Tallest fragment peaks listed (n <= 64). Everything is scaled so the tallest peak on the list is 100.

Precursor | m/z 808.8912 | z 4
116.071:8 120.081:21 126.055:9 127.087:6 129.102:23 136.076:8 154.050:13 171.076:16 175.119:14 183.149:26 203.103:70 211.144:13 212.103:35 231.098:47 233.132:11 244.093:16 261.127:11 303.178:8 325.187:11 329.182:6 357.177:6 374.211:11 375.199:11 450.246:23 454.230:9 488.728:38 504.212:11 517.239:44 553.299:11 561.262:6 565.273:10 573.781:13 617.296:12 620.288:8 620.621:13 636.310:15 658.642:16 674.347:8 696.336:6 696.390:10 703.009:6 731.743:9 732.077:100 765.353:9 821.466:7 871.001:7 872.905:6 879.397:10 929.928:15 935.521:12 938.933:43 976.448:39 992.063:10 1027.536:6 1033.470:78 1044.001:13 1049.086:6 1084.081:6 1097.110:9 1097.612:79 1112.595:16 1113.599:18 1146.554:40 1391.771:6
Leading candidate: AGDLM(+15.99)IITDHINFM(+15.99)GTNPLIGPNEADFGAR (0.99)
Mods: oxidation on M5 and oxidation on M14; Molecular formula: C140H218N38O46S2; Mass error: +0.9 ppm; Explained intensity: 51%; Bond coverage: 15 of 29; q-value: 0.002; Residues the ladder does not order: A1-D3, I7-N17, P18-L19, G28-A29
Interpreted peaks:
- imm. F, 120.081
- y1, 175.119
- int PL-CO, 183.149
- int PL, 211.144
- int NP, 212.103
- int LM(+15.99)-CO, 233.132
- b3, 244.093
- int LM(+15.99), 261.127
- y3, 303.178
- int NPL, 325.187
- a4, 329.182
- b4, 357.177
- int LM(+15.99)I, 374.211
- y4, 450.246
- y9^2+, 488.728
- b5, 504.212
- y10^2+, 517.239
- b6-CH4SO, 553.299
- y5, 565.273
- y11^2+, 573.781
- b6, 617.296
- y6, 636.310
- y7, 765.353
- b16-H2O^2+, 872.905
- y8, 879.397
- b17-H2O^2+, 929.928
- b17^2+, 938.933
- y9, 976.448
- y10, 1033.470
- b19^2+, 1044.001
- y11, 1146.554

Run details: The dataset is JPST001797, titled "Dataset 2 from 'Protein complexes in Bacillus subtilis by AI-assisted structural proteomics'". Organism: Bacillus subtilis subsp. subtilis str. 168. The sample: strain: 168; material: cell debris (insoluble fraction); treatment: in-cell crosslinking with DSSO; fraction: SCX 2, SEC 6. Cleaved with trypsin. Measured on Q Exactive HF.